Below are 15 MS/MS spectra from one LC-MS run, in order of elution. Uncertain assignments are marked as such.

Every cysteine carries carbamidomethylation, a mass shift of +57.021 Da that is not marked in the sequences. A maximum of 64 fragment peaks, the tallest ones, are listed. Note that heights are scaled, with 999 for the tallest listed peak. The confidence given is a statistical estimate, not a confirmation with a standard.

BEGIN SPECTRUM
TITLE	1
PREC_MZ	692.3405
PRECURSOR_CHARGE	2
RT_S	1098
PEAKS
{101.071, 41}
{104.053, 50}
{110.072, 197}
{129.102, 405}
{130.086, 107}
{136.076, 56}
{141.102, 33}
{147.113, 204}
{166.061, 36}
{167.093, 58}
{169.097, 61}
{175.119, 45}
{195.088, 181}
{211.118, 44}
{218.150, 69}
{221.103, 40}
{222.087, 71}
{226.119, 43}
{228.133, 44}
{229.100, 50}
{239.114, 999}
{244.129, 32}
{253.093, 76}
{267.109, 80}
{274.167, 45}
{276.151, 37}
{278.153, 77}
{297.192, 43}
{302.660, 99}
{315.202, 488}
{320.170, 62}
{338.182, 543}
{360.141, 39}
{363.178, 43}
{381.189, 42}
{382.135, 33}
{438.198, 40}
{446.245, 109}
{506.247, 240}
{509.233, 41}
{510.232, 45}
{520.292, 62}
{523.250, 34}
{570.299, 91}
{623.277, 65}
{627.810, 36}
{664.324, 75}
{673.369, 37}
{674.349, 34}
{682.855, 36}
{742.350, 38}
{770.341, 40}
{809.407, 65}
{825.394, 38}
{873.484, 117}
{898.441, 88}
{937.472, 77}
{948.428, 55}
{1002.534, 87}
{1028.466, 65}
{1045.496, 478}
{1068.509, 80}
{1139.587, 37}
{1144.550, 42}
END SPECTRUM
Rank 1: THVPPENANFKE at M+1
Posterior probability: 60%
Also possible: none of these (40%)
Interpreted peaks:
ion	m/z
H immonium	110.072
a2	211.118
b2-H2O	221.103
b2	239.114
y2	276.151
b3-H2O	320.170
b3	338.182
int. PPEN	438.198
int. PPENA	509.233
int. PPENA 13C	510.232
y9++	523.250
int. PPENAN	623.277
y8	948.428
y9-NH3	1028.466
y9	1045.496
y10	1144.550

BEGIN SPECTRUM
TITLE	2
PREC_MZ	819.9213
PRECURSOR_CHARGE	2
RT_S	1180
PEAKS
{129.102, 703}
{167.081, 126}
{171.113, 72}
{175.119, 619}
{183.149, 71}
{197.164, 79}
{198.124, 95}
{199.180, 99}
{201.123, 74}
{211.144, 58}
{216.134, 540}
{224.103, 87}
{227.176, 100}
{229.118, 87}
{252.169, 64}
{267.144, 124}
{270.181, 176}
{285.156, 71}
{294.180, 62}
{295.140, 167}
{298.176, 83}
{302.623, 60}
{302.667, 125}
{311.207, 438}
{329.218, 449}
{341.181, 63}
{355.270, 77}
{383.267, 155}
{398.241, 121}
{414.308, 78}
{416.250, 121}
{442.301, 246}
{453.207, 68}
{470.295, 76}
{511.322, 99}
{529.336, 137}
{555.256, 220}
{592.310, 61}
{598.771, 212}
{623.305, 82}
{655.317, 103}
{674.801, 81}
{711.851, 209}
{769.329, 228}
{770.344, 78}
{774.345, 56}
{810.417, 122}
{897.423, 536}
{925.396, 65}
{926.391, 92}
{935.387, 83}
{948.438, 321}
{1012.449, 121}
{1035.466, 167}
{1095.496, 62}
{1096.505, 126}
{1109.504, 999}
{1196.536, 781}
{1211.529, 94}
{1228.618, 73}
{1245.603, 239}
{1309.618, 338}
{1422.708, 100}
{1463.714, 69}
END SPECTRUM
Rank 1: SKLLSPDKGCVYDR at M+1
Posterior probability: 99%
Interpreted peaks:
ion	m/z
y1	175.119
b2-H2O	198.124
int. LL-CO	199.180
int. LS	201.123
b2	216.134
int. LL	227.176
int. LSP	298.176
b3-H2O	311.207
b3	329.218
int. PDK	341.181
int. KLL	355.270
a4	414.308
b4	442.301
y3	453.207
b5-H2O	511.322
b5	529.336
y9++	555.256
y10++	598.771
y11++	655.317
y12++	711.851
y6	769.329
parent-H2O++	810.417
y7	897.423
y8	1012.449
y9	1109.504
y10	1196.536
y11	1309.618
y12	1422.708
b13	1463.714

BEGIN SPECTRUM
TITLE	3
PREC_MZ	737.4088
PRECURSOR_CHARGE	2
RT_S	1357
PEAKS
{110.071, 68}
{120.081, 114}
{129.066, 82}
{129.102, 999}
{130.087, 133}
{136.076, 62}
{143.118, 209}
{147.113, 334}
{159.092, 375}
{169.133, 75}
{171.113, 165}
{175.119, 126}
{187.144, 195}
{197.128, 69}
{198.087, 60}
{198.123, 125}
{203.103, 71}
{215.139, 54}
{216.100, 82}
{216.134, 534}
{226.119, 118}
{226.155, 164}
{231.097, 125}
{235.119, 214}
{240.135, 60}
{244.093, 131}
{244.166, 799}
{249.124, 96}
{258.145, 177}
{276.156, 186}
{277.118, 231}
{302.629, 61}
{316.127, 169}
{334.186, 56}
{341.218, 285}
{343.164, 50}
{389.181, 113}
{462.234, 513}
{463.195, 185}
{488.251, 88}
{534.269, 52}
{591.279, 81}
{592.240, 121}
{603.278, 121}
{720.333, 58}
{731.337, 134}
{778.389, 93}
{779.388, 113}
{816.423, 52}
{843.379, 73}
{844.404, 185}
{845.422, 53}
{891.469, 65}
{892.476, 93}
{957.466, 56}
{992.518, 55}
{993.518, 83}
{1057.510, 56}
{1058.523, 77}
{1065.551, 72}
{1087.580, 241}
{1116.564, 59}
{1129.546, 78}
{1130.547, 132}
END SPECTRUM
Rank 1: AVSKPQYVDQIPK at M+1
Posterior probability: 99%
Interpreted peaks:
ion	m/z
y1-H2O	129.102
y1-NH3	130.087
Y immonium	136.076
a2	143.118
y1	147.113
b2	171.113
y2-H2O	226.155
b3-H2O	240.135
y2	244.166
b3	258.145
int. VDQ	343.164
int. PQY	389.181
int. PQYV	488.251
int. PQYVD	603.278
int. PQYVDQ	731.337
y9	1087.580
b10	1116.564

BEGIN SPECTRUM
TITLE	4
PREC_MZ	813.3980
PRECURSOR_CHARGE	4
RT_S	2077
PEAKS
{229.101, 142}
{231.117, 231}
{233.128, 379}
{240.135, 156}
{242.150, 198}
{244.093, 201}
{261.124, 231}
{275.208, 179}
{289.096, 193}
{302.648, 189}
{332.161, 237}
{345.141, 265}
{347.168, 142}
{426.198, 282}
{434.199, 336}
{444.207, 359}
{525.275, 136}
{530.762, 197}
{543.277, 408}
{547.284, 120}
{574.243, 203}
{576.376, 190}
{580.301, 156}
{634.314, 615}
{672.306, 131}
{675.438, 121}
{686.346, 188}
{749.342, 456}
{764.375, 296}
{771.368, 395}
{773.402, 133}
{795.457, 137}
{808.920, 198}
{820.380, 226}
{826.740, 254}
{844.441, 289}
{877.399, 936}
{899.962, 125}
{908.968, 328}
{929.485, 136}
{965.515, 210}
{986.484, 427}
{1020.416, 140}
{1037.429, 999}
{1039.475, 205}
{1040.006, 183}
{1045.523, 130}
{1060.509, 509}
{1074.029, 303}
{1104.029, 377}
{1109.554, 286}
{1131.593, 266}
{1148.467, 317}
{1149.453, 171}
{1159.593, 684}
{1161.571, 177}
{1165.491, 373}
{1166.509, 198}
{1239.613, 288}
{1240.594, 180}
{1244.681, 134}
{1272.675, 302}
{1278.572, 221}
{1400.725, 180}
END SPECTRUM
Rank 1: VTGADVPMPYAGCLEAACTSHASNIVTTVKK at M+2
Posterior probability: 90%
Interpreted peaks:
ion	m/z
b3-H2O	240.135
int. GAD	244.093
y2	275.208
int. AGC	289.096
int. PYA	332.161
int. TGAD	345.141
b5-H2O	426.198
b5	444.207
b6-H2O	525.275
b6	543.277
y5	576.376
y6	675.438
b8	771.368
y14++	773.402
y15++	808.920
y23+++	826.740
y16++	844.441
y17-H2O++	899.962
y17++	908.968
y18++	965.515
y19++	1045.523
y20++	1074.029
y21++	1109.554
y23++	1239.613
b25-H2O++	1278.572

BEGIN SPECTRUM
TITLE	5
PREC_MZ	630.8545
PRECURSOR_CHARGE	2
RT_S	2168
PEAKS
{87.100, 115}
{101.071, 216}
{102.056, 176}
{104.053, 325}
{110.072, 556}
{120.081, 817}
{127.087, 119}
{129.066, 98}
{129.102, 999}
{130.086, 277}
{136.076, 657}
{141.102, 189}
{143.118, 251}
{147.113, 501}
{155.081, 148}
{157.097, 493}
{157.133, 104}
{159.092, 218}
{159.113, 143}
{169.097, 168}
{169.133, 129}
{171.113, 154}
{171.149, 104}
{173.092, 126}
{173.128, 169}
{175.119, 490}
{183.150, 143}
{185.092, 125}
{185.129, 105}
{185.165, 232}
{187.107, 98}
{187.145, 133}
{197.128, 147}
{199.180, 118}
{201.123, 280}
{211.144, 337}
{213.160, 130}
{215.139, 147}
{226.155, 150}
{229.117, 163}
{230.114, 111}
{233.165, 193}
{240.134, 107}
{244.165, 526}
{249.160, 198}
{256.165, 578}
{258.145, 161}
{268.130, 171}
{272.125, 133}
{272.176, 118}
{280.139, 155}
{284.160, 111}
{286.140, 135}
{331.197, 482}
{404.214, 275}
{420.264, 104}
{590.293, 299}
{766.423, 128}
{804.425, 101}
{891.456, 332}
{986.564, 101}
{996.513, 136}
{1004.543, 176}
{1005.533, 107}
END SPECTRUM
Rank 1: GVVLSTIWGAEK at M+1
Posterior probability: 99%
Interpreted peaks:
ion	m/z
E immonium	102.056
a2	129.102
y1-NH3	130.086
y1	147.113
b2	157.097
W immonium	159.092
b3	256.165
y2-H2O	258.145
y4	404.214
y5	590.293
y7	804.425
y8	891.456
y9	1004.543

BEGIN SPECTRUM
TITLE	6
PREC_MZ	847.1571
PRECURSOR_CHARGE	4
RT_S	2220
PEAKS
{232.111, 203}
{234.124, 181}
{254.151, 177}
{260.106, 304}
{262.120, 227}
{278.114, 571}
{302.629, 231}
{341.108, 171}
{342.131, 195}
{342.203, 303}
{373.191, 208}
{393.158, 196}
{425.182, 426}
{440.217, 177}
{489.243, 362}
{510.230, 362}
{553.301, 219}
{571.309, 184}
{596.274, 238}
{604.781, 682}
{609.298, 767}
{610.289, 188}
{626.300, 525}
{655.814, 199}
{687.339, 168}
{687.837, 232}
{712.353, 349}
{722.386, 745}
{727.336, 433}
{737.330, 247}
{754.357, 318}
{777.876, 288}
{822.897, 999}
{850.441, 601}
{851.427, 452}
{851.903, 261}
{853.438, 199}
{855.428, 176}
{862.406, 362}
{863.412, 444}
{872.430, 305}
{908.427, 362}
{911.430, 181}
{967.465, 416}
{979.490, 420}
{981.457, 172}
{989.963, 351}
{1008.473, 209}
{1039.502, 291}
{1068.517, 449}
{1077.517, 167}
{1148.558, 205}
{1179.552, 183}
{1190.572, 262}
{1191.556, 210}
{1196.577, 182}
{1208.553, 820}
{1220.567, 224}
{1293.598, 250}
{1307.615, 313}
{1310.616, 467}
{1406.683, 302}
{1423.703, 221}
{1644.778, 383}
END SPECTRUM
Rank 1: AETAHVLQENDVVYNFMLNQTNVQHNNNK at M+1
Posterior probability: 99%
Interpreted peaks:
ion	m/z
int. NF-CO	234.124
int. NF	262.120
int. YN	278.114
int. NFM	393.158
int. YNF	425.182
y4	489.243
b5	510.230
b11++	604.781
b6	609.298
y5	626.300
y11++	655.814
y12++	712.353
b7	722.386
y6-NH3	737.330
y6	754.357
y13++	777.876
b8	850.441
y15++	908.427
y8	967.465
b9	979.490
b17++	981.457
y16++	989.963
y17++	1039.502
y9	1068.517
y10-NH3	1179.552
y10	1196.577
b11	1208.553
y11-NH3	1293.598
b12	1307.615
y11	1310.616
b13	1406.683
y12	1423.703

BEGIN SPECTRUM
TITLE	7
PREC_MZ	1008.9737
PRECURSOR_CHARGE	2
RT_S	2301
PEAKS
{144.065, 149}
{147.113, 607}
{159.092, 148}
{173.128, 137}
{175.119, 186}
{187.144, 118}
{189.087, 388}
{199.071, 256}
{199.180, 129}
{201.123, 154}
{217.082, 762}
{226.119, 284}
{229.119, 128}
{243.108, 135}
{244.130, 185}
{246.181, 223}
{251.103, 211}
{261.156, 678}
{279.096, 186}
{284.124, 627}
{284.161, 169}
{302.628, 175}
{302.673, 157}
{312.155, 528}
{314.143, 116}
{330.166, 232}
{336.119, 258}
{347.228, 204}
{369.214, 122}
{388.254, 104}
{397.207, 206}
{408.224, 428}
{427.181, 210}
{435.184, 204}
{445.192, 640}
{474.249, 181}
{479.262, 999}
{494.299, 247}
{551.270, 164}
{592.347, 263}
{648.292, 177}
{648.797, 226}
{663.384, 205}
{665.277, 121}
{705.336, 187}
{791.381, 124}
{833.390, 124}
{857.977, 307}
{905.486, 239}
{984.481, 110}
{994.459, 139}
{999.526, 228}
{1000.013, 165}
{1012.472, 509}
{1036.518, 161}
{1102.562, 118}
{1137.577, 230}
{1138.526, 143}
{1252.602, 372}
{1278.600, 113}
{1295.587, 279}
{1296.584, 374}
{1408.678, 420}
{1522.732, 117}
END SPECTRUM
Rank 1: DTLDYGVDTMNQAIAFNK at M+1
Posterior probability: 99%
Interpreted peaks:
ion	m/z
y1	147.113
a2	189.087
b2-H2O	199.071
int. LD-CO	201.123
b2	217.082
int. LD	229.119
int. NQ	243.108
y2-NH3	244.130
int. DY-CO	251.103
y2	261.156
int. DY	279.096
b3-H2O	312.155
int. NQA	314.143
b3	330.166
int. DYG	336.119
y3	408.224
b4-H2O	427.181
b4	445.192
y4	479.262
y5	592.347
y6	663.384
b6	665.277
y8	905.486
y9	1036.518
y10	1137.577
y11	1252.602
y13	1408.678

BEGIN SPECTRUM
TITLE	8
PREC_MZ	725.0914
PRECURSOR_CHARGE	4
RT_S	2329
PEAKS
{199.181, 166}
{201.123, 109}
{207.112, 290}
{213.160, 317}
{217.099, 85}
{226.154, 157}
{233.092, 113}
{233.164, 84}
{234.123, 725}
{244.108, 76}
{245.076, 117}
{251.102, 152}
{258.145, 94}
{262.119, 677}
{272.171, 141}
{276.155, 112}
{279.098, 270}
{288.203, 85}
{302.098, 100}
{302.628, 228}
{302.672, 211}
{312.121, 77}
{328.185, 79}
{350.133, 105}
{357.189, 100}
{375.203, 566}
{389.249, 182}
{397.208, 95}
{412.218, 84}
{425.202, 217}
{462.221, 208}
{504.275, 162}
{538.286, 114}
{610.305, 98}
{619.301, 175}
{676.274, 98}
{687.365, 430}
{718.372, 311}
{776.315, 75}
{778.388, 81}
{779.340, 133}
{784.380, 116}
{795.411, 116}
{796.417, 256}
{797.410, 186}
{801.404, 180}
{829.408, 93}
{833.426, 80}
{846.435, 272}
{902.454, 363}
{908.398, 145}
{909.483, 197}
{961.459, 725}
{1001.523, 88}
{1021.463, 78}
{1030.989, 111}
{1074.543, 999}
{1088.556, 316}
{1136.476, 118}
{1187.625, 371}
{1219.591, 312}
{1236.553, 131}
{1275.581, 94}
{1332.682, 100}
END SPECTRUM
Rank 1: IAYDEGWM(+15.99)AEHMLIMSVTNPKGEEK at M+2
Posterior probability: 45%
Also possible: IAYDEGWMAEHM(+15.99)LIMSVTNPKGEEK at M+2 (45%)
Interpreted peaks under the best match:
ion	m/z
y2-H2O	258.145
y2	276.155
y4	462.221
y11++	610.305
y6	687.365
y7-NH3	784.380
y7	801.404
y8	902.454
y9	1001.523
y18++	1030.989
y10	1088.556
y11	1219.591
y12	1332.682

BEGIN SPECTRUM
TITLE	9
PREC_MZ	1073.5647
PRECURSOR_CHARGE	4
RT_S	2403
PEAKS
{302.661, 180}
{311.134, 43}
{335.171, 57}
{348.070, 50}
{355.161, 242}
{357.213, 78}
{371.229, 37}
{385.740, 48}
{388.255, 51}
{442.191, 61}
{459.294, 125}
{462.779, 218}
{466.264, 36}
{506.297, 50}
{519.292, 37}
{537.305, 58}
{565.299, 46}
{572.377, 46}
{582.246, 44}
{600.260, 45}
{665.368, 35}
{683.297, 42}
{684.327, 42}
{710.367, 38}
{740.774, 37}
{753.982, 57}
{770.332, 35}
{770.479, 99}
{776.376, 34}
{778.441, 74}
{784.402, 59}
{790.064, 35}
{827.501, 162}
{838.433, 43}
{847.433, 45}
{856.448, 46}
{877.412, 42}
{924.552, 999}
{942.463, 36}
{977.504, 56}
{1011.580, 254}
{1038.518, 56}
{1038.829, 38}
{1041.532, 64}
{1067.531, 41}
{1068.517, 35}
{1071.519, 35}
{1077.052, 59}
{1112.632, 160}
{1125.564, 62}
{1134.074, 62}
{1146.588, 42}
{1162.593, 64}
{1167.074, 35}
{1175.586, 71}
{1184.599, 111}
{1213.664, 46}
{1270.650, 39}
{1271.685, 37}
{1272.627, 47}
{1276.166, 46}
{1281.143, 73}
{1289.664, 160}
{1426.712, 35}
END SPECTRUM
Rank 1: EKVEELTLENQILREEQANTPLPAADSGTTSPGPTLAQLK at M+2
Posterior probability: 90%
Interpreted peaks:
ion	m/z
int. PAAD	355.161
b3	357.213
y3-NH3	371.229
y7++	385.740
y3	388.255
int. PAADS	442.191
y4	459.294
y9++	462.779
int. PGPTL	466.264
y10++	506.297
int. PGPTLA	537.305
int. PLPAAD	565.299
y5	572.377
b6-H2O	710.367
y7	770.479
b20+++	790.064
y8	827.501
y18-H2O++	847.433
y18++	856.448
y9	924.552
b16++	977.504
y10	1011.580
b17++	1041.532
b18++	1077.052
y11	1112.632
b19-NH3++	1125.564
b19++	1134.074
b20-H2O++	1175.586
b20++	1184.599
y12	1213.664
b22-NH3++	1281.143
b22++	1289.664

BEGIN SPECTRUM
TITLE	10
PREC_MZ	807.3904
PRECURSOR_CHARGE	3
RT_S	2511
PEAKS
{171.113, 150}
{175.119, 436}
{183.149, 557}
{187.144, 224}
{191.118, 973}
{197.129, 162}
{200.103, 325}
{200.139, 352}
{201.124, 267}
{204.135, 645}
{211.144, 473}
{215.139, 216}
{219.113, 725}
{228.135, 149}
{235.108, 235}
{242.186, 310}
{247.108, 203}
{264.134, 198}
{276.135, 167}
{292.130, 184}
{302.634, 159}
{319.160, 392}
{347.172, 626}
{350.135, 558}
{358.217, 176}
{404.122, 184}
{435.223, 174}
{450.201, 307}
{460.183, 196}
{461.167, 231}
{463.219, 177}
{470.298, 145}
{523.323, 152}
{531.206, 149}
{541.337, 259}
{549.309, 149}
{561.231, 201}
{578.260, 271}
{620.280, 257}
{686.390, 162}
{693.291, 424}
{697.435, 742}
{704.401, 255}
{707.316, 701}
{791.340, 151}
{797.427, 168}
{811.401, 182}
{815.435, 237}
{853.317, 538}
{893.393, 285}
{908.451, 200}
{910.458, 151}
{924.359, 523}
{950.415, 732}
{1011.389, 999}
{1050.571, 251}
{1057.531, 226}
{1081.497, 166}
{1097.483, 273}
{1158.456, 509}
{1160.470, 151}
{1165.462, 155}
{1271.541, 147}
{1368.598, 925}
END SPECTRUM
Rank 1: FAQYADLKLPLFSACDQMDGK at M+2
Posterior probability: 99%
Interpreted peaks:
ion	m/z
int. LP-CO	183.149
a2	191.118
int. AQ	200.103
y2	204.135
int. LP	211.144
b2	219.113
int. YA	235.108
int. LK	242.186
int. QY-CO	264.134
int. QY	292.130
y3	319.160
b3	347.172
int. YAD	350.135
int. CDQ	404.122
y4	450.201
int. YADL	463.219
int. DLKL	470.298
y5-NH3	561.231
y5	578.260
y6	693.291
y7	853.317
y8	924.359
y9	1011.389
b9	1050.571
y10	1158.456
y11	1271.541
y12	1368.598

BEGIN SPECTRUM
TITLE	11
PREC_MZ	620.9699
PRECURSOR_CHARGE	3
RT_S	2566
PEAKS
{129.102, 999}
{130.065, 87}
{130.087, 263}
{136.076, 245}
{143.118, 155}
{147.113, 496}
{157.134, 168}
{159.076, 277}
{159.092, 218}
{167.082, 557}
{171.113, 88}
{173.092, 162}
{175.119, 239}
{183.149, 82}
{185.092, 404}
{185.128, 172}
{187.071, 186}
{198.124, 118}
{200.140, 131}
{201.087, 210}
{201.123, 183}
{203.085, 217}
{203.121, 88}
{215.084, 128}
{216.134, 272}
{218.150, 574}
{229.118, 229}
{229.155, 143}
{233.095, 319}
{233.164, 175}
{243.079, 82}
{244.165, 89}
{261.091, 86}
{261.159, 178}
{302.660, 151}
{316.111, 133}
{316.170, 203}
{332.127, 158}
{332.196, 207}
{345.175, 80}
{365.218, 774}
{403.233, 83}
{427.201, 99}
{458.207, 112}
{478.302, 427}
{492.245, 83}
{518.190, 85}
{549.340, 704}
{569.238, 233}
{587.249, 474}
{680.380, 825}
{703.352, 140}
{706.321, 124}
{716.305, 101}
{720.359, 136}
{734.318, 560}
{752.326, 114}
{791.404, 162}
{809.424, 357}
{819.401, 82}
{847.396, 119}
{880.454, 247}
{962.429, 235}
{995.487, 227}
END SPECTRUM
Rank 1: EMSKEFLDAEMALFAK at M+1
Posterior probability: 99%
Interpreted peaks:
ion	m/z
y1-H2O	129.102
y1-NH3	130.087
y1	147.113
int. AL-CO	157.134
int. DA-CO	159.076
int. AE-CO	173.092
int. AL	185.128
int. DA	187.071
int. SK-H2O	198.124
y2-H2O	200.140
int. AE	201.087
y2-NH3	201.123
int. MA	203.085
int. SK	216.134
y2	218.150
int. LD	229.118
a2	233.095
int. FL-CO	233.164
b2-H2O	243.079
b2	261.091
int. FL	261.159
int. MAL	316.170
int. AEM	332.127
int. ALF	332.196
int. SKE	345.175
y3	365.218
int. ALFA	403.233
b4-H2O	458.207
y4	478.302
int. SKEF	492.245
y5	549.340
b5-H2O	587.249
y6	680.380
b6-H2O	734.318
b6	752.326
y7	809.424
b7-H2O	847.396
y8	880.454
b8-H2O	962.429
y9	995.487

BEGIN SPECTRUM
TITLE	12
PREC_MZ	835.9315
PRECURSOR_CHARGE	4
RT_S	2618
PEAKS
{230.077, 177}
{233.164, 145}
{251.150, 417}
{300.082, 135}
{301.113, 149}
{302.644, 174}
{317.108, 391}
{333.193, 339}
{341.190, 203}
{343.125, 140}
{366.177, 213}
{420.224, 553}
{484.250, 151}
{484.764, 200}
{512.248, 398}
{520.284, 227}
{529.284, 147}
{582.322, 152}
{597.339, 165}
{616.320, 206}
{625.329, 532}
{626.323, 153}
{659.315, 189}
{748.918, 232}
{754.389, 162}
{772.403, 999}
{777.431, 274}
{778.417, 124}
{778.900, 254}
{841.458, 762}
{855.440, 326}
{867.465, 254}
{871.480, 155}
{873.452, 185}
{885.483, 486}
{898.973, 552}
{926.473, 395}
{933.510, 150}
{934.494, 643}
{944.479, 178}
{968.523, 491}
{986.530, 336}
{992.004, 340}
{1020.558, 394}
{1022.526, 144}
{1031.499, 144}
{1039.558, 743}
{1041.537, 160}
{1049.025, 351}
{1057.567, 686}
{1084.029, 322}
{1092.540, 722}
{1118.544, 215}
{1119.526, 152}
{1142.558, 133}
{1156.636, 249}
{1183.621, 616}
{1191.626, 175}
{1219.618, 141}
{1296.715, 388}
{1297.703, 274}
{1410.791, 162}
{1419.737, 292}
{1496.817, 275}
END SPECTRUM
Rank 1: LSSSHIFLTAVSNDADGQSLLYSRPFISWK at M+1
Posterior probability: 99%
Interpreted peaks:
ion	m/z
int. ND	230.077
int. HI	251.150
int. NDA	301.113
int. SND	317.108
y2	333.193
y3	420.224
a5	484.250
b9-H2O++	484.764
b5	512.248
b10-H2O++	520.284
b10++	529.284
a6	597.339
b6	625.329
y12++	748.918
b7-H2O	754.389
b7	772.403
y6	777.431
y14++	841.458
b8-H2O	867.465
b8	885.483
y15++	898.973
y16++	934.494
b9-H2O	968.523
b9	986.530
y17++	992.004
y8	1020.558
b10-H2O	1039.558
y18++	1049.025
b10	1057.567
y19-NH3++	1084.029
y19++	1092.540
b11	1156.636
y9	1183.621
y22-NH3++	1219.618
y10	1296.715
y12	1496.817

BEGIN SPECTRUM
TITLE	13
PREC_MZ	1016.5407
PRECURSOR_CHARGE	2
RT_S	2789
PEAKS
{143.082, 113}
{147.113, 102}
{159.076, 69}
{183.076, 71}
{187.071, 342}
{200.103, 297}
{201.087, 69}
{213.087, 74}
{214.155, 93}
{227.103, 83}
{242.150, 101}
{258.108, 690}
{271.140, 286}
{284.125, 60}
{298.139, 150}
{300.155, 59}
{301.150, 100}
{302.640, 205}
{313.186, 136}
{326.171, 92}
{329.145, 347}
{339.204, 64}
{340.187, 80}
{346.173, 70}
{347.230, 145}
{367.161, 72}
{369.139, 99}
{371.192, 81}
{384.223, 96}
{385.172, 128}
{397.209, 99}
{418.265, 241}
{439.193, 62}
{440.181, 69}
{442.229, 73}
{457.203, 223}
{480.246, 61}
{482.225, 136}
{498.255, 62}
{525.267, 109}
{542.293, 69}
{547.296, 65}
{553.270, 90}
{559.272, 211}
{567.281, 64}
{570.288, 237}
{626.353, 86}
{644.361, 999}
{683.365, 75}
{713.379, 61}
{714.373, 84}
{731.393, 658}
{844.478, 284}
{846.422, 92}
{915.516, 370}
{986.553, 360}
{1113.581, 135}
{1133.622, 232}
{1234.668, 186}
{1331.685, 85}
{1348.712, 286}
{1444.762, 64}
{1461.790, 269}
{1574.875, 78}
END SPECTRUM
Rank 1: GEAAQILNTFAALSPEASLK at M+1
Posterior probability: 99%
Interpreted peaks:
ion	m/z
int. AA	143.082
y1	147.113
a2	159.076
int. EA-H2O	183.076
b2	187.071
int. AQ	200.103
int. EA	201.087
int. QI-CO	214.155
int. PE	227.103
int. QI	242.150
b3	258.108
int. AAQ	271.140
int. PEA	298.139
a4	301.150
int. AQI	313.186
b4	329.145
y3	347.230
int. AAQI	384.223
int. SPEA	385.172
y4	418.265
b5-H2O	439.193
b5-NH3	440.181
b5	457.203
int. PEASL	498.255
a6	542.293
b6	570.288
y6-H2O	626.353
y6	644.361
b7	683.365
y7-H2O	713.379
y7-NH3	714.373
y7	731.393
y8	844.478
y9	915.516
y10	986.553
y11	1133.622
y12	1234.668
y13-NH3	1331.685
y13	1348.712
y14-NH3	1444.762
y14	1461.790
y15	1574.875

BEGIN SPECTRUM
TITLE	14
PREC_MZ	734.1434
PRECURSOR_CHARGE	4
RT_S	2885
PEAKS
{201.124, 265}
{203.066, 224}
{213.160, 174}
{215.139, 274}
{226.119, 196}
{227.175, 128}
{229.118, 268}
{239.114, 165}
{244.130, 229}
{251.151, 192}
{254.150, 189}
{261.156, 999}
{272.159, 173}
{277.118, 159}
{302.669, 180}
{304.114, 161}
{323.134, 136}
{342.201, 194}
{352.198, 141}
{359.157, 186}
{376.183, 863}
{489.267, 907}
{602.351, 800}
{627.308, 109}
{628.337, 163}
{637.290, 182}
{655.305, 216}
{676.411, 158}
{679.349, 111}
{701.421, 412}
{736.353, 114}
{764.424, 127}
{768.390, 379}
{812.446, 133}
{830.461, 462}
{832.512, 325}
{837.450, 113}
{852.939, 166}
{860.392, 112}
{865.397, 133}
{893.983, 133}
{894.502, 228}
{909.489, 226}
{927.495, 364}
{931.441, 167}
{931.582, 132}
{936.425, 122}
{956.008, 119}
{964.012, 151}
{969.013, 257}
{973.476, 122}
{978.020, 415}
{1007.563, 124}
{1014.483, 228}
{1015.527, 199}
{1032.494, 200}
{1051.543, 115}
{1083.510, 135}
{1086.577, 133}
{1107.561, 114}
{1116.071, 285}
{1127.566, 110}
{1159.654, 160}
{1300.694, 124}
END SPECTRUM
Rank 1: SDTLTHLYTLIIRPDNTFEVLIDNK at M+2
Posterior probability: 99%
Interpreted peaks:
ion	m/z
int. EV-CO	201.124
b2	203.066
int. VL	213.160
int. TL	215.139
int. LI	227.175
int. EV	229.118
int. TH	239.114
y2-NH3	244.130
int. HL	251.151
y2	261.156
int. FE	277.118
b3	304.114
int. EVL	342.201
int. LTH	352.198
y3-NH3	359.157
y3	376.183
y4	489.267
y5	602.351
a6	627.308
b6-H2O	637.290
b6	655.305
y6	701.421
b13++	764.424
b7	768.390
y7-H2O	812.446
y7	830.461
y14++	837.450
y15++	893.983
b16++	927.495
b17-H2O++	969.013
b17++	978.020
b9-H2O	1014.483
b9	1032.494
b18++	1051.543
b19-NH3++	1107.561
b19++	1116.071
b10-H2O	1127.566

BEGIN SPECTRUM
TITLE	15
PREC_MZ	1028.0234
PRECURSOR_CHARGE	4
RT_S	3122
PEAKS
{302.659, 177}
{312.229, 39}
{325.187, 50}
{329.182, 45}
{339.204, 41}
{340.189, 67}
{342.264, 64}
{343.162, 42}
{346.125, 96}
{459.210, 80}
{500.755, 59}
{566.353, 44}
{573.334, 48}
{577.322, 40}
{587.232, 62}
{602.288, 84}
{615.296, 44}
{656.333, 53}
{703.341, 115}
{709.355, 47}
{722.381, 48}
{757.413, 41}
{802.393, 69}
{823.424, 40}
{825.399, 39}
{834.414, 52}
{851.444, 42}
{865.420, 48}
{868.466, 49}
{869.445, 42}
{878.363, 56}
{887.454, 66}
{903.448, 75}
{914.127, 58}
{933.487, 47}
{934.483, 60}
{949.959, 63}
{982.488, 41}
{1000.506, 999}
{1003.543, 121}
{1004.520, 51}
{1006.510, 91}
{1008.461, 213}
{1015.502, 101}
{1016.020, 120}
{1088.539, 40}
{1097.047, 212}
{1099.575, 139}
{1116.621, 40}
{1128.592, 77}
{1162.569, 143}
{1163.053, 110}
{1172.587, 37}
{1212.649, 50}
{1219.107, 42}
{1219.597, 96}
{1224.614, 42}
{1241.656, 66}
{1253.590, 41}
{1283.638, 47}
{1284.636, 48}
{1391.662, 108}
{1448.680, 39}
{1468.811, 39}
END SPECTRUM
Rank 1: YITETERDPPHLLYSTLYMLTEDLLVPTVTPQDSR at M+2
Posterior probability: 90%
Interpreted peaks:
ion	m/z
y6-H2O++	343.162
int. TED	346.125
int. LTED	459.210
y9++	500.755
y5	602.288
y6	703.341
y7	802.393
y8	903.448
b16-H2O++	949.959
y9-H2O	982.488
y9	1000.506
b17-H2O++	1006.510
b8	1008.461
b17++	1015.502
b18-NH3++	1088.539
b18++	1097.047
y10	1099.575
b19++	1162.569
y11	1212.649
b20++	1219.107
b23++	1391.662

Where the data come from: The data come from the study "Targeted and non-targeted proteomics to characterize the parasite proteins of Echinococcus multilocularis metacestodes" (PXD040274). Sampled organism(s): Echinococcus multilocularis. The sample: material: metacestode vesicle tissue; method: nanoLC C18, Q Exactive, data-dependent label-free. Proteins were subjected to digestion with trypsin. Note that fragmentation was by HCD.